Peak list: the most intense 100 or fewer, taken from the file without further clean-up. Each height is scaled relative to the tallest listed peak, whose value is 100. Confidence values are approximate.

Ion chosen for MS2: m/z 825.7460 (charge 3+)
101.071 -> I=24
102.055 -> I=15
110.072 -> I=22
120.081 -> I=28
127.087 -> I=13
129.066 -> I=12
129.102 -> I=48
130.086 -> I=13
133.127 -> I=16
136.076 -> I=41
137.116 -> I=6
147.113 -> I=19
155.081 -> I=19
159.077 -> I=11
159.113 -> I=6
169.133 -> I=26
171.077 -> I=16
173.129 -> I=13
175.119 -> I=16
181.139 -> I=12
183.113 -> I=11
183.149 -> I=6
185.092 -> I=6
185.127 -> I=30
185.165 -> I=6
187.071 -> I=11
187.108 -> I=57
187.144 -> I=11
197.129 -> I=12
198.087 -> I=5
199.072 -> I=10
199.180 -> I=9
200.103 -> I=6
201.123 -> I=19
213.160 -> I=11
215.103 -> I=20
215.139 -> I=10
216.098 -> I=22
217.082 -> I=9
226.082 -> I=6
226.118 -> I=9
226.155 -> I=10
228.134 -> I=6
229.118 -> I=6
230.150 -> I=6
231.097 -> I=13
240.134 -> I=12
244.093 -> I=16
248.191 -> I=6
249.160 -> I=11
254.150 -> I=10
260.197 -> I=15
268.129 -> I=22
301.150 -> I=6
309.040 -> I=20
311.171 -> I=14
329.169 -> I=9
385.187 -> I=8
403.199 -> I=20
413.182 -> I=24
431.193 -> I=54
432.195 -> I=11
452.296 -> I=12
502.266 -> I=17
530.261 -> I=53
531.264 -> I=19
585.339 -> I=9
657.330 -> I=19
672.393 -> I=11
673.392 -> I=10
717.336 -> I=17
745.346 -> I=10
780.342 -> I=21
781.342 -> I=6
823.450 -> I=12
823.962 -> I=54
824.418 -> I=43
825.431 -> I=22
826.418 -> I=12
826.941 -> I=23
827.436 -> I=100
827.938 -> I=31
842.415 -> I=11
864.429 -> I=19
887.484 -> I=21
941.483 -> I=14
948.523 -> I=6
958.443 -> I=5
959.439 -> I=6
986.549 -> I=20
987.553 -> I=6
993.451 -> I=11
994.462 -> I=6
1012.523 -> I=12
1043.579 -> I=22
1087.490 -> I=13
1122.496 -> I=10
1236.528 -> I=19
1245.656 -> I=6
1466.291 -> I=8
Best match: TKLESLSQVGPVNENVM[Oxidation]EEDLK
How sure: highly likely, 90%
Not ruled out: n/a
Formula: C104H175N27O40S
Calculated monoisotopic mass: 2474.2210 Da
Mass error: -2.0 ppm
Matched intensity: 19%
Species: Homo sapiens
Assigned peaks: 129.102 y1-H2O, 101.071 immonium Q, 1043.579 b10, 887.484 b8, 780.342 y6, 986.549 b9, 147.113 y1, 1236.528 y10, 102.055 immonium E, 260.197 y2, 130.086 y1-NH3, 993.451 y8, 672.393 b6, 745.346 y13 2+, 673.392 b6 M+1, 1122.496 y9, 230.150 b2, 987.553 b9 M+1, 994.462 y8 M+1, 781.342 y6 M+1

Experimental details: Material from Homo sapiens was analysed. Conditions of this sample: strain: SH-SY5Y; material: cells; genotype: tetracycline-inducible TrkA expression, induced; treatment: NGF, unstimulated control (SILAC mix); method: Q Exactive, triple SILAC labelling; extract: whole proteome, fractionated; silac time points: 0, 24, 48 h; fraction: F1. Digestion enzyme: trypsin. Ion dissociation was performed by HCD.